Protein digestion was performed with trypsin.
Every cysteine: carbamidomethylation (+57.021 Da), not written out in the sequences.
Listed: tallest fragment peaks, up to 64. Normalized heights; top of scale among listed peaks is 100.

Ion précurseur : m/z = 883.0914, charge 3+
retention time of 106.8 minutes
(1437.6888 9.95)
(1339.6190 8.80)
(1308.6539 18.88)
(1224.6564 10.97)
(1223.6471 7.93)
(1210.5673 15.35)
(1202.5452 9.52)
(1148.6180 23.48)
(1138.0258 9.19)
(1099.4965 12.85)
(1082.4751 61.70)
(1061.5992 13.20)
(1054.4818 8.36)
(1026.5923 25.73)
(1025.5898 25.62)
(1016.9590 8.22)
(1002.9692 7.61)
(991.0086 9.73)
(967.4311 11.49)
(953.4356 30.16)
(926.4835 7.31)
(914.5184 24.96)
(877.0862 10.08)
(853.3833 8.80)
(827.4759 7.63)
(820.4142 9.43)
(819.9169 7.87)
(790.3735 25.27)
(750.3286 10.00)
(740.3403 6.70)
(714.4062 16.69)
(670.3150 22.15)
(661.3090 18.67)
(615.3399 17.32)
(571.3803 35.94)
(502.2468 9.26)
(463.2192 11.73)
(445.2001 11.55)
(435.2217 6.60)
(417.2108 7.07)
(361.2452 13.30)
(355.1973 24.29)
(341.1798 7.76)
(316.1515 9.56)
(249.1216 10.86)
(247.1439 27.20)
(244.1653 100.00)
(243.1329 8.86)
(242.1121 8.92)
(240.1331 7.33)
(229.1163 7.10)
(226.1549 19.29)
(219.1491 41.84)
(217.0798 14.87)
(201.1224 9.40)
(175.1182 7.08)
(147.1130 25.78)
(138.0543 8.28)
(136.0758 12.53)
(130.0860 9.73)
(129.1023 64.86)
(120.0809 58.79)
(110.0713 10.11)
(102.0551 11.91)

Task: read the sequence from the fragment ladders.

The precursor at m/z 883.0914 with charge 3+ has a neutral mass of 2646.252 Da.

The y-ion series, read from the C-terminus, with a start of 19.018 (water plus a proton):
y1 147.1130: +128.0952 = K
y2 244.1653: +97.0523 = P
y4 502.2468: +258.0815 = possibly E + E
y5 615.3399: +113.0931 = L/I
y6 714.4062: +99.0663 = V
y7 827.4759: +113.0697 = L/I
y8 914.5184: +87.0425 = S
y9 1061.5992: +147.0808 = F
y10 1148.6180: +87.0188 = S
y11 1308.6539: +160.0359 = C(+57.02)
y12 1437.6888: +129.0349 = E
Between the last y ion and the whole peptide (MH+): 1209.57 = a gap (residues unknown)

b ladder, read from the N-terminal end, beginning with a proton (1.007):
b? 790.3735: +789.3662 = a gap (residues unknown)
b? 953.4356: +163.0621 = Y
b? 1082.4751: +129.0395 = E
b? 1210.5673: +128.0922 = K
b? 1339.6190: +129.0517 = E

Reading, N- to C-terminus: (789.3662 Da)YEKECSFSLVL(258.0815 Da)PK (unresolved stretches are given as masses). Any L could be I.

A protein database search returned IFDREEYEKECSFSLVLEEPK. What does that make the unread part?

789.3662 Da is IFDREE, whose residues add up to 789.366.
258.0815 Da is EE, whose residues add up to 258.085.
Whole peptide: calculated 2646.252 Da, measured 2646.252.

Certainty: 0.99
Fragment matches: imm(E) (102.0551), imm(F) (120.0809), y1-H2O (129.1023), y1-NH3 (130.0860), imm(Y) (136.0758), y1 (147.1130), internal SL (201.1224), y2-H2O (226.1549), internal LE (243.1329), y2 (244.1653), y3-H2O (355.1973), internal SFSL (435.2217), y4 (502.2468), y5 (615.3399), b10-H2O^2 (661.3090), b10^2 (670.3150), y6 (714.4062), b11^2 (750.3286), b6 (790.3735), y7 (827.4759), precursor-H2O^3 (877.0862), y8 (914.5184), b7 (953.4356), b15^2 (967.4311), b16^2 (1016.9590), a8 (1054.4818), y9 (1061.5992), b8 (1082.4751), b18^2 (1138.0258), y10 (1148.6180), b19^2 (1202.5452), b9 (1210.5673), y11 (1308.6539), b10 (1339.6190), y12 (1437.6888)